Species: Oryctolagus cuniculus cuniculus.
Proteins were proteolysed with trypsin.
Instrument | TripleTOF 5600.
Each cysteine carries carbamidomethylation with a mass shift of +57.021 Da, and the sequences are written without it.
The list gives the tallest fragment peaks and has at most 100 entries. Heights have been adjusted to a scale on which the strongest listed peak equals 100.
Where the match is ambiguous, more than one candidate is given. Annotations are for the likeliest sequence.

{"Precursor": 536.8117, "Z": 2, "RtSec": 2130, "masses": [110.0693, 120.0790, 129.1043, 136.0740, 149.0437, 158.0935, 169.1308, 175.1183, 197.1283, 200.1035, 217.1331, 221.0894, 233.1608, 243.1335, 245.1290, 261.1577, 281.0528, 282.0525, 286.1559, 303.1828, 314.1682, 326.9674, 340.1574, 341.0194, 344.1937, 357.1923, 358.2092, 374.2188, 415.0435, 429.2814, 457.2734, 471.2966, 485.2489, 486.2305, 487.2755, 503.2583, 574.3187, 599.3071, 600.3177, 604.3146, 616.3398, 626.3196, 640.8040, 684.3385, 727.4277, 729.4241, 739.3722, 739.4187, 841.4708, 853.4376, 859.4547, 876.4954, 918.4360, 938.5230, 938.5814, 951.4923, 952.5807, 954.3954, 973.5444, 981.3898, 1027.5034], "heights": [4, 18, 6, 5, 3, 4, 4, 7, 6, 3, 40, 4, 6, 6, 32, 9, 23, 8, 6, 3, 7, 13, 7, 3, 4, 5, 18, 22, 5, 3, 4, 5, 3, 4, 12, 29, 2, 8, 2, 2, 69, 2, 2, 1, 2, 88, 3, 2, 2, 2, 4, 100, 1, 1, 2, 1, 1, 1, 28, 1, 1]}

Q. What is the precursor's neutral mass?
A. M = (m/z − 1.00728) × 2 = 1071.609 Da.

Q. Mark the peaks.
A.
175.1183 → y1
303.1828 → y2
374.2188 → y3
503.2583 → y4
616.3398 → y5
729.4241 → y6
876.4954 → y7
973.5444 → y8
487.2755 → y8++
197.1283 → b2
344.1937 → b3
457.2734 → b4
158.0935 → y1-NH3
286.1559 → y2-NH3
357.1923 → y3-NH3
485.2489 → y4-H2O
486.2305 → y4-NH3
599.3071 → y5-NH3
859.4547 → y7-NH3
169.1308 → a2
200.1035 → int. AQ
217.1331 → int. PF-CO
243.1335 → int. LE
245.1290 → int. PF
261.1577 → int. FL
314.1682 → int. LEA
358.2092 → int. PFL
471.2966 → int. PFLL
120.0790 → imm(F)

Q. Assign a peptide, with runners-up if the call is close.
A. VPFLLEAQR
Match probability: 99%